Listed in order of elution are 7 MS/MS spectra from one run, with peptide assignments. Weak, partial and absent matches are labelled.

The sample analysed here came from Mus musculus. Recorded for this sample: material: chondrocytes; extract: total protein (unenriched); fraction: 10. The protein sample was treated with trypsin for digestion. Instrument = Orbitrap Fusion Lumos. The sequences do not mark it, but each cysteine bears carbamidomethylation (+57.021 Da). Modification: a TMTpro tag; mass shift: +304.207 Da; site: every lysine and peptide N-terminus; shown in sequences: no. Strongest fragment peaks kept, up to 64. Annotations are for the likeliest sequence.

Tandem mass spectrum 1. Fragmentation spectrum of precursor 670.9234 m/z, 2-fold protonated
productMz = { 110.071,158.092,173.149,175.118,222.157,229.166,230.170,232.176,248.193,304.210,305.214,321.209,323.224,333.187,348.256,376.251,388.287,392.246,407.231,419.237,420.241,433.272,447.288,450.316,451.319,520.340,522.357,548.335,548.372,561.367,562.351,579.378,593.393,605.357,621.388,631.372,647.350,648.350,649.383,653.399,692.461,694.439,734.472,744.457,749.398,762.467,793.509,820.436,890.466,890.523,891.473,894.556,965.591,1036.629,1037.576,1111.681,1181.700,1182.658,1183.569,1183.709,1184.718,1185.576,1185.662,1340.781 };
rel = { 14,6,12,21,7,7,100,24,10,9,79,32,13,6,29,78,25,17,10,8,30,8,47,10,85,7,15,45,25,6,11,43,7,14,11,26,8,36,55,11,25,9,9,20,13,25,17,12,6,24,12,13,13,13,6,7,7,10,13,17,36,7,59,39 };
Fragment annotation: 451.319 y1 +K | 579.378 y2 +Q | 692.461 y3 +I | 793.509 y4 +T | 894.556 y5 +T | 965.591 y6 +A | 376.251 b1 +A | 447.288 b2 +A | 548.335 b3 +T | 649.383 b4 +T | 762.467 b5 +I | 890.523 b6 +Q | 561.367 y2-H2O | 562.351 y2-NH3 | 631.372 b4-H2O | 744.457 b5-H2O | 348.256 a1 | 520.340 a3 | 621.388 a4 | 734.472 a5 | 305.214 tag ion
Proposed sequence: AATTIQK
Confidence: confident, 99%
Source protein: Unconventional myosin-Va (Myo5a, Q99104)
Probable second peptide in the scan: DIDTAAK, charge 2, m/z 671.40; its peaks: 522.357 y2 | 593.393 y3 | 648.350 b3 | 694.439 y4 | 749.398 b4 | 820.436 b5 | 891.473 b6

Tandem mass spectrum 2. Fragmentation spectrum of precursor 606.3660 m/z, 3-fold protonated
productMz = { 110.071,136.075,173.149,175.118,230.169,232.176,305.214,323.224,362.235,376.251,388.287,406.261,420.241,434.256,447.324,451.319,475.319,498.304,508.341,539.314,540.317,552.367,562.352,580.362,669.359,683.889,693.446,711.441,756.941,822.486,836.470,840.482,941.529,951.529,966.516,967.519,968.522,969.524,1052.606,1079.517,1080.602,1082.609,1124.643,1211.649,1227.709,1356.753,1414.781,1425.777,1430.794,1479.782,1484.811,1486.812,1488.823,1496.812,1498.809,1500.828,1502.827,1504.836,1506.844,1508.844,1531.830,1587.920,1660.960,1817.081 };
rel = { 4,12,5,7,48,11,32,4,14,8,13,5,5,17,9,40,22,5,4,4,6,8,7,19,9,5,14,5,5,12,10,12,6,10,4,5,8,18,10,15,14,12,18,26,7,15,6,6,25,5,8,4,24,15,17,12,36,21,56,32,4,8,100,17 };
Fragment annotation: 451.319 y1 +K | 580.362 y2 +E | 693.446 y3 +L | 822.486 y4 +E | 951.529 y5 +E | 434.256 b1 +E | 498.304 b3++ +KE | 1124.643 b4 +E | 683.889 b6++ +LE | 562.352 y2-H2O | 406.261 a1 | 1817.081 precursor | 305.214 tag ion
Proposed sequence: EKEELEK
Confidence: tentative, 60%
Other candidates: EKEEIEK, tentative, 40%

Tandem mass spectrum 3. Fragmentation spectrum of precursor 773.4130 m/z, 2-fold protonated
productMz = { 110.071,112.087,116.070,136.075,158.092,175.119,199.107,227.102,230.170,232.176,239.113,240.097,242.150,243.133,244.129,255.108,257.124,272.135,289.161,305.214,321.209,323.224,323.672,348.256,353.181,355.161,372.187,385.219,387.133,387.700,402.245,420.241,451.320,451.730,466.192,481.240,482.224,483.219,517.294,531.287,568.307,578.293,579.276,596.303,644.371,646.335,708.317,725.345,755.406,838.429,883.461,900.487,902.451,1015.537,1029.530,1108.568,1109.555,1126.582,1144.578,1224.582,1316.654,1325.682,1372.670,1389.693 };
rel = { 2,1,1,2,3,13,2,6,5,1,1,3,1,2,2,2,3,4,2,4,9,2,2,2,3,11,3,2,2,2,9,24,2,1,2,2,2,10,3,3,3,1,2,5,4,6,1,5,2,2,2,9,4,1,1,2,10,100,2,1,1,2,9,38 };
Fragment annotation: 175.119 y1 +R | 289.161 y2 +N | 402.245 y3 +L | 531.287 y4 +E | 644.371 y5 +L | 900.487 y7 +QQ | 1029.530 y8 +E | 1126.582 y9 +P | 420.241 b1 +D | 517.294 b2 +P | 646.335 b3 +E | 902.451 b5 +QQ | 1015.537 b6 +L | 1144.578 b7 +E | 158.092 y1-NH3 | 272.135 y2-NH3 | 385.219 y3-NH3 | 755.406 y6-NH3 | 883.461 y7-NH3 | 1108.568 y9-H2O | 1109.555 y9-NH3 | 199.107 internal PE-CO | 227.102 internal PE | 242.150 internal QL | 243.133 internal LE | 257.124 internal QQ | 355.161 internal PEQ | 483.219 internal PEQQ | 596.303 internal PEQQL | 725.345 internal PEQQLE | 112.087 R-NH3 immonium | 305.214 tag ion
Proposed sequence: DPEQQLELNR
Confidence: confident, 99%
Source protein: Protein TMEPAI (Pmepa1, Q9D7R2)

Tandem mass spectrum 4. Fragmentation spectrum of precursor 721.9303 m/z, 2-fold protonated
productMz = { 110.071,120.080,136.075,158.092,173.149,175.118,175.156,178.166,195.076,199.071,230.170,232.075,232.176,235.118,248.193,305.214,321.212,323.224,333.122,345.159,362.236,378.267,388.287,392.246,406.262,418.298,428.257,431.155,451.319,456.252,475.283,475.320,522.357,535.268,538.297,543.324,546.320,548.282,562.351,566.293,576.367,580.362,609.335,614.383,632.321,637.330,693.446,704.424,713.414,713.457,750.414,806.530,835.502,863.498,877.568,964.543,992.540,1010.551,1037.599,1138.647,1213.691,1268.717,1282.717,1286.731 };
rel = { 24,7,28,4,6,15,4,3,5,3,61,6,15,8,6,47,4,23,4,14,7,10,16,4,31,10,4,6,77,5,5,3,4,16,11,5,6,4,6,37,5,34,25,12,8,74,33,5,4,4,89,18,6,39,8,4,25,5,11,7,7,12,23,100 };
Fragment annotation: 451.319 y1 +K | 580.362 y2 +E | 693.446 y3 +L | 806.530 y4 +L | 877.568 y5 +A | 1037.599 y6 +C | 406.262 b1 +T | 566.293 b2 +C | 637.330 b3 +A | 750.414 b4 +L | 863.498 b5 +L | 992.540 b6 +E | 562.351 y2-H2O | 548.282 b2-H2O | 378.267 a1 | 538.297 a2 | 609.335 a3 | 835.502 a5 | 964.543 a6 | 713.414 precursor-NH3++ | 232.075 internal CA | 345.159 internal CAL | 305.214 tag ion
Proposed sequence: TCALLEK
Confidence: confident, 99%
Source protein: Aspartyl/asparaginyl beta-hydroxylase (Asph, Q8BSY0)

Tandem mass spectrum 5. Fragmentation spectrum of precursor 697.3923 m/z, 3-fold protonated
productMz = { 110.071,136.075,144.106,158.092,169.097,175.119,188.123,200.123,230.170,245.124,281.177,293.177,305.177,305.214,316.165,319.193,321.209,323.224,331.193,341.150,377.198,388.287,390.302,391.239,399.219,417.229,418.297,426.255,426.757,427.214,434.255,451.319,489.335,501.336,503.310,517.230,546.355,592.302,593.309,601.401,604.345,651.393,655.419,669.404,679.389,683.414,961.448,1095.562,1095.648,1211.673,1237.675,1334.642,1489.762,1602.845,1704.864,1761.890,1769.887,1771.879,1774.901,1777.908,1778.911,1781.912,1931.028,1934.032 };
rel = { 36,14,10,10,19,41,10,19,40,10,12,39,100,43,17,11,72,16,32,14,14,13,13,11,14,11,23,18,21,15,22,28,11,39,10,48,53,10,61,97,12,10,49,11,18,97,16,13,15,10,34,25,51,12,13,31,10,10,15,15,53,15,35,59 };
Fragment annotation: 175.119 y1 +R | 188.123 y3++ +LS | 601.401 y5 +LI | 1095.562 y9 | 434.255 b1 +E | 1211.673 b5 | 1489.762 b7 +YD | 1602.845 b8 +L | 158.092 y1-NH3 | 245.124 y2-NH3 | 136.075 Y immonium | 305.214 tag ion
Proposed sequence: EKEESYDLILSR
Confidence: confident, 99%
Source protein: Glutathione S-transferase A4 (Gsta4, P24472)

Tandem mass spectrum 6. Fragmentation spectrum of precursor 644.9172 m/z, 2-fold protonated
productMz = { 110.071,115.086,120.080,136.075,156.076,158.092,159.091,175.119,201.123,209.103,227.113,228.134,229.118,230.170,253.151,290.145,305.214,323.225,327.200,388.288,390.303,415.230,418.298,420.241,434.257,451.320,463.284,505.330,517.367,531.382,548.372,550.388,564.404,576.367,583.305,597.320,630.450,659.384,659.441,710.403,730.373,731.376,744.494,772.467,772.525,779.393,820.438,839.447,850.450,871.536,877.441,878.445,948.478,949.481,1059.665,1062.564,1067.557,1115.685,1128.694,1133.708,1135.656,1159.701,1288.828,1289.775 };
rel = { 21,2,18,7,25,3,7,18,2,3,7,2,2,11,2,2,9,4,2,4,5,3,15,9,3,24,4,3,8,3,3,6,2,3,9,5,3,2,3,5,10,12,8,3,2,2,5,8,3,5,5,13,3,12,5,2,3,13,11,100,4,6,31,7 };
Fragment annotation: 175.119 y1 +R | 659.384 y6 | 772.467 y7 +I | 871.536 y8 +V | 418.298 b1 +L | 517.367 b2 +V | 630.450 b3 +I | 744.494 b4 +N | 158.092 y1-NH3 | 415.230 y4-NH3 | 390.303 a1 | 1288.828 precursor | 305.214 tag ion
Proposed sequence: LVINISGLR
Confidence: fairly confident, 90%
Source protein: Potassium voltage-gated channel subfamily A member 6 (Kcna6, Q61923)

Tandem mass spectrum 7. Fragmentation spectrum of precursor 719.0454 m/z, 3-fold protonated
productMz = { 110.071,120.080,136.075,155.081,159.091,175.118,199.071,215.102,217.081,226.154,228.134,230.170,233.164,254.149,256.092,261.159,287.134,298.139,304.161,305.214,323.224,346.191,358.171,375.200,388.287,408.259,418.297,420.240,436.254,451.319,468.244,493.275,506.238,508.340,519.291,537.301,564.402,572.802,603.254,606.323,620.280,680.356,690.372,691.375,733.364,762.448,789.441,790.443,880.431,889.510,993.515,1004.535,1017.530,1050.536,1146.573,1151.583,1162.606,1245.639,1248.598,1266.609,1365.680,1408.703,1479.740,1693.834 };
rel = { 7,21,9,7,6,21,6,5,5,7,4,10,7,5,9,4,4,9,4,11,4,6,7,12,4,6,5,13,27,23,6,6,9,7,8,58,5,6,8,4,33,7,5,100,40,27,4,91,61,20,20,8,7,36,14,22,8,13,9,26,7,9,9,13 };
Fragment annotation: 175.118 y1 +R | 304.161 y2 +E | 375.200 y3 +A | 506.238 y4 +M | 620.280 y5 +N | 733.364 y6 +I | 880.431 y7 +F | 993.515 y8 +L | 1050.536 y9 +G | 1151.583 y10 +T | 1266.609 y11 +D | 1365.680 y12 +V | 436.254 b1 +M | 537.301 b2 +T | 691.375 b4 +PG | 790.443 b5 +V | 889.510 b6 +V | 1004.535 b7 +D | 1162.606 b9 +TG | 287.134 y2-NH3 | 358.171 y3-NH3 | 603.254 y5-NH3 | 1248.598 y11-H2O | 519.291 b2-H2O | 408.259 a1 | 762.448 a5 | 155.081 internal PG | 199.071 internal DT-H2O | 215.102 internal VD | 217.081 internal DT | 228.134 internal IN | 233.164 internal LF-CO | 254.149 internal PGV | 261.159 internal LF | 468.244 internal PGVVD | 120.080 F immonium | 305.214 tag ion
Proposed sequence: MTPGVVDTGLFINMAER
Confidence: confident, 99%
Source protein: Ribose-5-phosphate isomerase (Rpia, P47968)